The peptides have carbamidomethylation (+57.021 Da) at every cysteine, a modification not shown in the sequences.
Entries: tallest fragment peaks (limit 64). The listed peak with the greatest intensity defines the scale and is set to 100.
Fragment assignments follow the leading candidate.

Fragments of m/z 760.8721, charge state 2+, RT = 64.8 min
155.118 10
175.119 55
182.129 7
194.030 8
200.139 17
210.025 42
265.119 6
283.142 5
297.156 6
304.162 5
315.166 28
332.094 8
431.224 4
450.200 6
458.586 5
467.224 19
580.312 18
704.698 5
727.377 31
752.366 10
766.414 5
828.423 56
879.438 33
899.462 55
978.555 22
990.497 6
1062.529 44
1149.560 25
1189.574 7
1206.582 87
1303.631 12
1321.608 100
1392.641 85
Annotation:
m/z 175.119: y1 +R
m/z 304.162: y2 +E
m/z 467.224: y3 +Y
m/z 580.312: y4 +L
m/z 727.377: y5 +F
m/z 828.423: y6 +T
m/z 899.462: y7 +A
m/z 1062.529: y8 +Y
m/z 1149.560: y9 +S
m/z 1206.582: y10 +G
m/z 1321.608: y11 +D
m/z 1392.641: y12 +A
m/z 200.139: b2 +KA
m/z 315.166: b3 +D
m/z 450.200: y3-NH3
m/z 182.129: b2-H2O
m/z 297.156: b3-H2O
m/z 752.366: precursor-NH3^2
Candidate sequences: {"KADGSYATFLYER": 0.99}
Mods: none | Formula: C69H101N17O22 | Error: -0.7 ppm | Share of listed intensity explained: 79% | Bonds covered: 12 of 12 | Protein: LOW QUALITY PROTEIN: complement C3 (LOC106586139, A0A1S3PMF1) | Neutral mass: 1519.730 Da

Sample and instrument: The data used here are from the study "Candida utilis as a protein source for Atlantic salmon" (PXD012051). Sample origin: Salmo salar. Recorded for this sample: material: blood plasma. The proteins underwent trypsin digestion. Measurements were performed with Q Exactive as the instrument.